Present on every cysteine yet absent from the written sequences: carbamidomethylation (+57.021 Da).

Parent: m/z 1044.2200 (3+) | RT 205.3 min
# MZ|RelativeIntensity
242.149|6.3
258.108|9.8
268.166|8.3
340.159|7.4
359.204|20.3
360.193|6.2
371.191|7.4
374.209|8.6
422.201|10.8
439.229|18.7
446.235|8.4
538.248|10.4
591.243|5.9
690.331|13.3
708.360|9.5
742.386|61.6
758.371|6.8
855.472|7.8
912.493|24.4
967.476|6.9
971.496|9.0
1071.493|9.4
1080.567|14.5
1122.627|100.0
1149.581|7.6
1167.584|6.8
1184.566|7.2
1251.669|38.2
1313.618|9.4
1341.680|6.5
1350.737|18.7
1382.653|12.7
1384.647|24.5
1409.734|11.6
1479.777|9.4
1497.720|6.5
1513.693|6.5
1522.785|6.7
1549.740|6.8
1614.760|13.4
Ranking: {"GPGQVPTATSALSLELQEVEPLGLPQASPSR with an M+1 precursor": "90%"}
Bond coverage: 17 of 30
Species: Homo sapiens
Order taken from the database: G1-Q4, P6-A8, T9-A11, L14-E15, P21-L22, P25-A27, P29-R31
Peak annotations: {"y3 +PSR": 359.204, "y4 +S": 446.235, "y7 +PQA": 742.386, "y8 +L": 855.472, "y9 +G": 912.493, "y11 +PL": 1122.627, "y12 +E": 1251.669, "y13 +V": 1350.737, "y14 +E": 1479.777, "b4": 340.159, "b5 +V": 439.229, "b8 +PTA": 708.360, "b11 +TSA": 967.476, "b12 +L": 1080.567, "b13 +S": 1167.584, "b15 +LE": 1409.734, "b16 +L": 1522.785, "b5-NH3": 422.201, "b13-H2O": 1149.581, "internal LQ": 242.149, "internal QE": 258.108, "internal PLG": 268.166, "internal ELQ": 371.191}

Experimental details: Organism: Homo sapiens. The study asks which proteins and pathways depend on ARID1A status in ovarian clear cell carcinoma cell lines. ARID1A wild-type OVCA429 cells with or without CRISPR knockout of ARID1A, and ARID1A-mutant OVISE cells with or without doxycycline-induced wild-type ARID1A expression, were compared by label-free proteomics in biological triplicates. The sample: strain: OVISE; material: cultured cells; genotype: ARID1A mutant with tet-inducible wild-type ARID1A; treatment: vehicle (DMSO); time: 96 h; medium: RPMI 1640 with 10% fetal calf serum. The proteins were cleaved with trypsin. Fragmentation type: HCD.